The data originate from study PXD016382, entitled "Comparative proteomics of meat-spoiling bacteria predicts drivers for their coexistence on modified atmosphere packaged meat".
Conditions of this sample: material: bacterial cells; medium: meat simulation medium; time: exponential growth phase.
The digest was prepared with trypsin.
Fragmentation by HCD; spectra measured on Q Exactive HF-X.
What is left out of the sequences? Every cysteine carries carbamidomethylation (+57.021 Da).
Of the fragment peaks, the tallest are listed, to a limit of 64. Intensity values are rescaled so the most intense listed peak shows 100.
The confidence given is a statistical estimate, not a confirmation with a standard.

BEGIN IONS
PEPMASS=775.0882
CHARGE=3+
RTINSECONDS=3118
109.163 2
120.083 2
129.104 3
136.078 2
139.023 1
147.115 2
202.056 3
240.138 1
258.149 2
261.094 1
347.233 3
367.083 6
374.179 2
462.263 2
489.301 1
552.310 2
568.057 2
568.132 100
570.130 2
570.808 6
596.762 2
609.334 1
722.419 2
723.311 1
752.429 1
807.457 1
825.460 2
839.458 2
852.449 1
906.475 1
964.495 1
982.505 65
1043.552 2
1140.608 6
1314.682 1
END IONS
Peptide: EKSPGAVVGIASSPGFSSIYIEK
Reliability: 0.90
Modifications: none; Theoretical neutral mass: 2322.2107 Da; Error: +13.8 ppm; Bonds covered: 9 of 22; Measured neutral mass: 2322.243 Da
Peak assignments: 120.083 [immonium F] | 129.104 [y1-H2O] | 136.078 [immonium Y] | 147.115 [y1] | 240.138 [b2-H2O] | 258.149 [b2] | 552.310 [y4] | 570.808 [y10 2+] | 752.429 [y6] | 825.460 [b9] | 839.458 [y7] | 1043.552 [y9] | 1140.608 [y10] | 1314.682 [y12]